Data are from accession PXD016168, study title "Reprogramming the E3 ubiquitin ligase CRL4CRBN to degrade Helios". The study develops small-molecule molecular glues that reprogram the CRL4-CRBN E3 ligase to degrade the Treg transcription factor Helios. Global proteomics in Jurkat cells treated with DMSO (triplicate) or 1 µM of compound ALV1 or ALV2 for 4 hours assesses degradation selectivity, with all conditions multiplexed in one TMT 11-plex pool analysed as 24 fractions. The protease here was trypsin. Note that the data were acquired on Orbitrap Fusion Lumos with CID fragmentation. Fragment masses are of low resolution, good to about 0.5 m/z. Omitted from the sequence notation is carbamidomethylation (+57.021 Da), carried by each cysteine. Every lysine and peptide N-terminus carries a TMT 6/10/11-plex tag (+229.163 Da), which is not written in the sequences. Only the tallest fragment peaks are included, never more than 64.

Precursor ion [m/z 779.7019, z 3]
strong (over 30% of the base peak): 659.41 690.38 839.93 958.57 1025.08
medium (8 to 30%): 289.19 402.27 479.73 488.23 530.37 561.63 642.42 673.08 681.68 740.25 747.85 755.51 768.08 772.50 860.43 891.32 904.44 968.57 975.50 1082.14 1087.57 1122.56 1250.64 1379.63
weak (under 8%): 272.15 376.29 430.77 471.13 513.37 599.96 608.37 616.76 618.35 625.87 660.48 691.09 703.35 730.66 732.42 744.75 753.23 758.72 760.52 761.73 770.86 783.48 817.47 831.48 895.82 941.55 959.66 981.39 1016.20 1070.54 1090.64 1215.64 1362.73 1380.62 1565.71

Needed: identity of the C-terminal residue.
Arginine, written R.

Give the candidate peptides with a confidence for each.
CNNNQDFQEWLEQLNR
Certainty: almost certain, 99%
Runners-up: none found

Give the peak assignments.
1025.08 = b14++; 690.38 = b9++; 839.93 = b11++; 659.41 = y5+; 958.57 = y7+; 1122.56 = b7+; 530.37 = y4+; 1379.63 = b9+; 975.50 = b6+; 772.50 = y6+; 681.68 = y10++ or b9-H2O++; 904.44 = b12++; 1087.57 = y8+; 1250.64 = b8+; 860.43 = b5+ or y13++; 289.19 = y2+; 1082.14 = b15++; 642.42 = y5-NH3+; 968.57 = b13++; 402.27 = y3+; 755.51 = y6-NH3+; 488.23 = b6++; 479.73 = y7++; 673.08 = y10-H2O++; 1565.71 = b10+; 732.42 = b4+; 625.87 = b8++; 272.15 = y2-NH3+; 783.48 = b10++; 941.55 = y7-NH3+; 1215.64 = y9+; 1070.54 = y8-NH3+; 618.35 = b3+; 1016.20 = b14-H2O++; 1380.62 = b9+ 13C; 513.37 = y4-NH3+; 1362.73 = y10+; 608.37 = y9++; 660.48 = y5+ 13C